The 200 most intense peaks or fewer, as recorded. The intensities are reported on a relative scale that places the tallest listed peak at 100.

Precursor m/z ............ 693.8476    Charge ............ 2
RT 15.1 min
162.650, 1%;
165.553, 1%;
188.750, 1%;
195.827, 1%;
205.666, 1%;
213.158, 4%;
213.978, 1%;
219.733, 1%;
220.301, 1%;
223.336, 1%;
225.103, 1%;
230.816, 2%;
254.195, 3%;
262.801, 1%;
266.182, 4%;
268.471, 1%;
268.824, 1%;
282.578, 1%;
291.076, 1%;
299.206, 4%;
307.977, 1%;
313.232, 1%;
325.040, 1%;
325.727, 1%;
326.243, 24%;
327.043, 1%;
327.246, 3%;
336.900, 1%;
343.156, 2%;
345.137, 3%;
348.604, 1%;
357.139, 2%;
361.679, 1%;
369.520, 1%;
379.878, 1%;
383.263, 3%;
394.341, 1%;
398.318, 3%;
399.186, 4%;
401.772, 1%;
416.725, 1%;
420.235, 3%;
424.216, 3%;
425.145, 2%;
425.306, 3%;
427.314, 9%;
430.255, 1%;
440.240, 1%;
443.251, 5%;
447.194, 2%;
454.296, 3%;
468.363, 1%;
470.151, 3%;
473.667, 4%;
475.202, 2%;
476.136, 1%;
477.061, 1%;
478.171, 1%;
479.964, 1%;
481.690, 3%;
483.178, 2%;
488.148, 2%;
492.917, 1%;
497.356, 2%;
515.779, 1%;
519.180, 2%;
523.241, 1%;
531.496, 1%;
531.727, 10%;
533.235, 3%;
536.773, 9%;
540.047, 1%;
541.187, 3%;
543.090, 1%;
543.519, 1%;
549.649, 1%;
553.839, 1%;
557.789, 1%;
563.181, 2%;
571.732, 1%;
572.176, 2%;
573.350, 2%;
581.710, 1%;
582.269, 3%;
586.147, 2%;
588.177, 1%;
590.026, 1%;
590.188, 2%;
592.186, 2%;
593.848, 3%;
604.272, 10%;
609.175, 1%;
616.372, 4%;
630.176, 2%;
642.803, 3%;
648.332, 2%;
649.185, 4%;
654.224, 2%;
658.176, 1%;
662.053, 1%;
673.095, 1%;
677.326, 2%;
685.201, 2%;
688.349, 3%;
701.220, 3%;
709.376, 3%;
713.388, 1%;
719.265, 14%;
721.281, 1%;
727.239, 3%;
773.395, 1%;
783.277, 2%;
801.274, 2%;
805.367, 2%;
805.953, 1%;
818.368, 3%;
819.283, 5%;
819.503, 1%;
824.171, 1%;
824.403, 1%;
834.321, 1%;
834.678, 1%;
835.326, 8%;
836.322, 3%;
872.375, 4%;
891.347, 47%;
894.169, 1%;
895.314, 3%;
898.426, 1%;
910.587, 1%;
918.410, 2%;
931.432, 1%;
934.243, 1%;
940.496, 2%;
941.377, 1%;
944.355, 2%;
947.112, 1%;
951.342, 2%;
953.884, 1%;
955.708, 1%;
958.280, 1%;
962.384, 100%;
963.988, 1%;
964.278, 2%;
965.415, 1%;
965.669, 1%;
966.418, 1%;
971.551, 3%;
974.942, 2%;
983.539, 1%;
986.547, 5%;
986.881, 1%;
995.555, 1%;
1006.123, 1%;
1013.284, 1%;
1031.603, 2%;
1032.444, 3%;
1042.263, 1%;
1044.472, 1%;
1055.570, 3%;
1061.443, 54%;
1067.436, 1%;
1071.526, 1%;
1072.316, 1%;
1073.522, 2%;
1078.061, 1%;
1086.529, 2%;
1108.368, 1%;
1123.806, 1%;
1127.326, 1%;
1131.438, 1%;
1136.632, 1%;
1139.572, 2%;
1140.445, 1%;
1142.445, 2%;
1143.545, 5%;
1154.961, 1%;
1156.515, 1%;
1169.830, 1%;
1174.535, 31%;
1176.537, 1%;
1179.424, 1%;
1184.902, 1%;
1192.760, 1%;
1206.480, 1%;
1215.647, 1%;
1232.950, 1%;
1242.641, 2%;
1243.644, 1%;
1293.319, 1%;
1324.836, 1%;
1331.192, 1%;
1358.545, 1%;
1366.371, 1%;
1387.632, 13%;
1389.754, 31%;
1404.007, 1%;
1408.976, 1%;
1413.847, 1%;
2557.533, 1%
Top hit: IVLVAGDDAC[Carbamidomethyl]EPK - secure
Calculated mass: 1385.6861 Da; Intensity explained: 48%; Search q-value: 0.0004; Measured neutral mass: 1385.681 Da; Order not fixed by the main ion series: I1-V2, C10-E11, P12-K13
Peak assignments: 213.158 b2 | 326.243 b3 | 327.246 b3 isotope | 343.156 int. VAGD | 383.263 int. VLVA | 425.306 b4 | 481.690 y9(2+) | 533.235 y4 | 604.272 y5 | 834.321 y7 | 891.347 y8 | 944.355 y9-18 | 962.384 y9 | 1061.443 y10 | 1143.545 b11 | 1156.515 y11-18 | 1174.535 y11

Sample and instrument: Proteins were proteolysed with trypsin. Instrument for these spectra: timsTOF Pro.